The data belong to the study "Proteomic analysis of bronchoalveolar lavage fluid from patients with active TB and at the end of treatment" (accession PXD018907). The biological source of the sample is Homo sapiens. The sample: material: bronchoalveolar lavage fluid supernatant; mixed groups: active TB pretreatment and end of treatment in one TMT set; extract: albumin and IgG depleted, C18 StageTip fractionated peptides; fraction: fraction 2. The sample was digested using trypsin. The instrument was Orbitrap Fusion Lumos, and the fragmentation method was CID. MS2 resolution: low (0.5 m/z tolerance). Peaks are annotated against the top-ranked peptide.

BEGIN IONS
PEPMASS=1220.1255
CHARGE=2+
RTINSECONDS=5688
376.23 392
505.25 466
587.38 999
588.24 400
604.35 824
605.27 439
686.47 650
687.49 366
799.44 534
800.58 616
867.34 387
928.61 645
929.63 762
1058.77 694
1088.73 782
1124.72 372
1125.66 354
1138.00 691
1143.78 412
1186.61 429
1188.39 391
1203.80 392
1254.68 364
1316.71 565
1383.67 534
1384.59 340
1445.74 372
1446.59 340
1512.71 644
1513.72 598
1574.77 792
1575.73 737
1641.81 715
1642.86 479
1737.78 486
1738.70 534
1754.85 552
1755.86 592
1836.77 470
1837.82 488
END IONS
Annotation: y1 at 376.23, y2 at 505.25, y3 at 604.35, y7 at 1124.72, b3 at 587.38, b4 at 686.47, b5 at 799.44, b6 at 928.61, b8 at 1186.61, b3+i at 588.24, y3+i at 605.27, b4+i at 687.49
Ranking: {"(+229.16)-VEEVLEEEEEEYVVEK(+229.16)": "very strong, 99%"}
Modified residues: a TMT 6/10/11-plex tag on the N-terminus and a TMT 6/10/11-plex tag on K16 | Formula: C102[13C]8H173N19[15N]2O40 | Theoretical neutral mass: 2438.2358 Da | Explained intensity: 30% | Bond coverage: 9 of 15 | Precursor neutral mass: 2438.236 Da | Residues whose order the peaks leave open: V1-E3, E10-V13